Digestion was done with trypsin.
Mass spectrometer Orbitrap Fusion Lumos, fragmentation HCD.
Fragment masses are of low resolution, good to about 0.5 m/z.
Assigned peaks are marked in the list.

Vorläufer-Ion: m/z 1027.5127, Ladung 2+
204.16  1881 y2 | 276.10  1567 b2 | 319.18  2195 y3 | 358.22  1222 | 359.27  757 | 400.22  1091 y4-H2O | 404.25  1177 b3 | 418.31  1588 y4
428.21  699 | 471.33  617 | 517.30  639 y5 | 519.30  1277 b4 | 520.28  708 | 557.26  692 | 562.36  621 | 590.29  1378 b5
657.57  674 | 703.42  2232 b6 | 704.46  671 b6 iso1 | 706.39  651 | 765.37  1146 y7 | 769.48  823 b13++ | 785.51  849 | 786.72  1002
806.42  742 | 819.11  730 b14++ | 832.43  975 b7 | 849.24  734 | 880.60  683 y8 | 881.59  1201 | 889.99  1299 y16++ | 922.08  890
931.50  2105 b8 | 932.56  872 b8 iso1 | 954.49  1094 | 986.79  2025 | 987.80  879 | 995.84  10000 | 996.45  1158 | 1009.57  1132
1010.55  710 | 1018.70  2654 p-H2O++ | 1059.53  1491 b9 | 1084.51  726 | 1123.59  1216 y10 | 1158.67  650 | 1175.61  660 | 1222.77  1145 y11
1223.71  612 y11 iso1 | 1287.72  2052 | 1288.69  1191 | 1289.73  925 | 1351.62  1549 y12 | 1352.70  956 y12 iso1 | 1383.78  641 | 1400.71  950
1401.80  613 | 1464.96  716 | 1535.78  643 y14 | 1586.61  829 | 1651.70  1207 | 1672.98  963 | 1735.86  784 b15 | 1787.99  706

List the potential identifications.
FKQDAIEVKDDTM(ox)VVDGK
ID confidence: 0.99

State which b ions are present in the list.
b2, b3, b4, b5, b6, b7, b8, b9, b13, b14 and b15.

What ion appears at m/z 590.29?
Peak m/z 590.29 -> b5: the first 5 residues (FKQDA), charge 1+.

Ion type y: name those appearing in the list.
y2, y3, y4, y5, y7, y8, y10, y11, y12, y14 and y16.